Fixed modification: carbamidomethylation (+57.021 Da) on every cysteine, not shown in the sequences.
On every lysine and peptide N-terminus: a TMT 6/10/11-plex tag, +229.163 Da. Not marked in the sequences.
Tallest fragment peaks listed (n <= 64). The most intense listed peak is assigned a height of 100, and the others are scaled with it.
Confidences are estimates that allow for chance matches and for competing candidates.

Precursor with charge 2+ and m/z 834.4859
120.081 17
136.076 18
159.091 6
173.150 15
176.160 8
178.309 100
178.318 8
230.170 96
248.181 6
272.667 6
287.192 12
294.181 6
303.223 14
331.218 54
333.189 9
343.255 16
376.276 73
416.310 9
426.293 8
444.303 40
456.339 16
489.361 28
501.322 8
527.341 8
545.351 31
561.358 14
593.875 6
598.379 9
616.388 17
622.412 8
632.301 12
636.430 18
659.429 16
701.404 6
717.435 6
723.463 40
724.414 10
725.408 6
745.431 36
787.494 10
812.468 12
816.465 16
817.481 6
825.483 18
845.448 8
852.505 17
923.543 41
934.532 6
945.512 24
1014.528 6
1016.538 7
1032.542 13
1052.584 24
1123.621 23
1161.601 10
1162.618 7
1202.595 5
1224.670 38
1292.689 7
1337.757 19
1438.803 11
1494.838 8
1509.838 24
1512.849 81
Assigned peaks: 230.170: intact tag; 376.276: y1; 331.218: b1; 923.543: y6; 723.463: y4; 444.303: b2; 1224.670: y9; 745.431: b5; 545.351: b3; 489.361: y2; 945.512: b7; 1052.584: y7; 1123.621: y8; 1337.757: y10; 636.430: y3; 825.483: parent-H2O^2; 120.081: imm. F; 616.388: b4; 852.505: y5; 816.465: b6; 303.223: a1; 1032.542: b8; 1161.601: b9-H2O; 416.310: a2; 598.379: b4-H2O; 527.341: b3-H2O; 426.293: b2-H2O; 1292.689: b10; 1014.528: b8-H2O; 717.435: a5
Top candidate: TLTAEAESFLK, probability 99%
Modified residues: only the fixed ones | Chemical formula: C70[13C]8H128N14[15N]2O23 | Precursor error: +1.5 ppm | Intensity explained: 60% | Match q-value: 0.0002 | From protein: ATP synthase subunit alpha, chloroplastic (atpA, P56757) | Position in protein: 481-491 | Species: Arabidopsis thaliana

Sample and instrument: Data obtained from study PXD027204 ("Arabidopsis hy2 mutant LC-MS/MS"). The material is from Arabidopsis thaliana. Sample conditions: strain: Col-4; material: seedlings; genotype: wild type; medium: half-strength Murashige and Skoog, 1% sucrose, agar; fraction: 5. Cleavage enzyme: trypsin. Fragmentation by HCD; spectra measured on Orbitrap Fusion Lumos.